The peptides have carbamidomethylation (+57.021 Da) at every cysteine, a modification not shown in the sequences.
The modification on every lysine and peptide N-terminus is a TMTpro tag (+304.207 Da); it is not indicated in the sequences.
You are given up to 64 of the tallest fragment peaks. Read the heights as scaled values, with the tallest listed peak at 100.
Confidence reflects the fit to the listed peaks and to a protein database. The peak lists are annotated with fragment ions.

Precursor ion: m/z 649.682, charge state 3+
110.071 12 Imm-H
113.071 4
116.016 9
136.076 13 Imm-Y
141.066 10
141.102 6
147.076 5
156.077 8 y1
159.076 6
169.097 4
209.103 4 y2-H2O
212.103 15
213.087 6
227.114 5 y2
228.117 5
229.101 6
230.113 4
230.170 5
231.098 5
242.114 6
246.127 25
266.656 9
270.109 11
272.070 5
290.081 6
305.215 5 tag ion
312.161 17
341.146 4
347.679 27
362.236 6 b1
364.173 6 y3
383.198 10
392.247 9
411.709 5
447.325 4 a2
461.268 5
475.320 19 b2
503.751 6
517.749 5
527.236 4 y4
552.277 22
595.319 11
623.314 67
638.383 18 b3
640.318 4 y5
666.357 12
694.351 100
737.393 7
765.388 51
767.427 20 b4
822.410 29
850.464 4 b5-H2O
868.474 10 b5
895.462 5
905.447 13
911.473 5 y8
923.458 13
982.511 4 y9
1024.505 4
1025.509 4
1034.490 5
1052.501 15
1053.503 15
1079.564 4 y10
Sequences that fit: {"GIYETPAGTILYHAH": 0.99}
PTMs: only the fixed ones | Formula: C84[13C]7H136N20[15N]2O25 | Calculated monoisotopic mass: 1946.0223 Da | Bonds covered: 12 of 14 | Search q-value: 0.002 | Protein's organism: Mus musculus | Measured neutral mass: 1946.024 Da | Termini: one end was not made by the enzyme | Order not fixed by the main ion series: G8-I10

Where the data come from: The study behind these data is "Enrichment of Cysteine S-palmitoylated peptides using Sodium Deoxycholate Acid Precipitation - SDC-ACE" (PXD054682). Species in the dataset: Acyrthosiphon pisum and Mus musculus. Sample conditions: material: tissue membrane protein fraction (pooled TMT mix of six tissues); tmt channels: kidney, heart, brain, liver, brown adipose tissue, white adipose tissue (2 replicates each), tissue mixture; extract: SDC-ACE enriched de-palmitoylated peptides; method: TMTpro labelling, high pH RP fractionation, Orbitrap Exploris 480, HCD; fraction: high pH fraction 05. Cleavage enzyme: trypsin. The technique used to fragment the peptides was HCD.